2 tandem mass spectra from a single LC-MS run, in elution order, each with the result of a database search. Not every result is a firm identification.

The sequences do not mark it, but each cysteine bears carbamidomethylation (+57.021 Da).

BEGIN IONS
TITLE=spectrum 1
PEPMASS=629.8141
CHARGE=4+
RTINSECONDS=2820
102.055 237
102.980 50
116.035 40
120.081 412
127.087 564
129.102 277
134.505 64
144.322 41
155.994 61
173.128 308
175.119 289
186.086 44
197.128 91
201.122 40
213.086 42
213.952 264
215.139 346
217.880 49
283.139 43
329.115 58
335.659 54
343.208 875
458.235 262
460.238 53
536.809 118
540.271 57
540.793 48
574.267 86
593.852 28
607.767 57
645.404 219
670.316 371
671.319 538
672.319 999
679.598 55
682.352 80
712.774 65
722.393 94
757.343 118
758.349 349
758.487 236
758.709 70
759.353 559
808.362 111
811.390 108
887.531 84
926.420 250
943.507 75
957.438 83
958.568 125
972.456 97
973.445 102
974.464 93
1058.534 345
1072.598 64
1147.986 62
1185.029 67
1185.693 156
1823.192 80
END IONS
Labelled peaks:
m/z 175.119: y1
m/z 645.404: y5
m/z 758.487: y6
m/z 887.531: y7
m/z 958.568: y8
m/z 536.809: y9^2
m/z 1185.693: y10
m/z 722.393: y12^2
m/z 758.709: y19^3
m/z 682.352: b6-H2O
m/z 811.390: b7-H2O
m/z 926.420: b8-H2O
m/z 102.055: a1
m/z 215.139: a2
m/z 458.235: internal-TERA
Peptide matches:
1) ELTERAEDEEEINAELTAK(ac)KR | uncertain, 50%
2) ELTERAEDEEEINAELTAKK(ac)R | uncertain, 40%
Localization is not certain.

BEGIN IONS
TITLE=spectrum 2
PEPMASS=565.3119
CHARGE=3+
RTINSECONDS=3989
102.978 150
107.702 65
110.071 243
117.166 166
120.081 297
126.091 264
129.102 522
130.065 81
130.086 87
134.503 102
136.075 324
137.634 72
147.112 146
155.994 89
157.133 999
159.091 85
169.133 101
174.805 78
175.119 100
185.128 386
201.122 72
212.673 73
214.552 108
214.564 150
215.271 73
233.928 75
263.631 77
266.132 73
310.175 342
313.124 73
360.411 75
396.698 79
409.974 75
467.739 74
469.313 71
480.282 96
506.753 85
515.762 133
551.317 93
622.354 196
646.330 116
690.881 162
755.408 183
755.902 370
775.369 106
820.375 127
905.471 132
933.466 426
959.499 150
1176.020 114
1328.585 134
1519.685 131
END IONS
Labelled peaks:
m/z 147.112: y1
m/z 310.175: y2
m/z 480.282: y3
m/z 551.317: y4
m/z 622.354: y5
m/z 690.881: y11^2
m/z 755.408: y12^2
m/z 185.128: b2
m/z 959.499: b8
m/z 129.102: y1-H2O
m/z 130.086: y1-NH3
m/z 157.133: a2
m/z 120.081: Imm-F
m/z 126.091: Imm-K(ac)-NH3
m/z 136.075: Imm-Y
Peptide matches:
1) ALELFRNDIAAK(ac)YK | secure, 99%
Modifications: acetylation on K12; Precursor mass error: -3.6 ppm; Stretches of unproven order: A1-L2, L4-D8

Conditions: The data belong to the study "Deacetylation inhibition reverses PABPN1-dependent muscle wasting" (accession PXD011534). The sample analysed here came from Mus musculus. The study asks how reduced PABPN1 levels cause muscle wasting by comparing proteome and acetylome of mouse muscles expressing shRNA against PABPN1 with control muscles. Acetylated peptides were enriched with anti-acetyl-lysine beads and analysed alongside total proteomes. Muscle protein reduced (DTT), alkylated (IAA), trypsin-digested; acetyl-lysine peptides enriched with PTMScan immunoaffinity beads, C18 cleanup; one-hour gradient on Q Exactive HF, technical duplicates. Sample details: genotype: PABPN1 knockdown (shRNA); extract: acetyl-lysine peptide enrichment. The protein sample was treated with trypsin for digestion.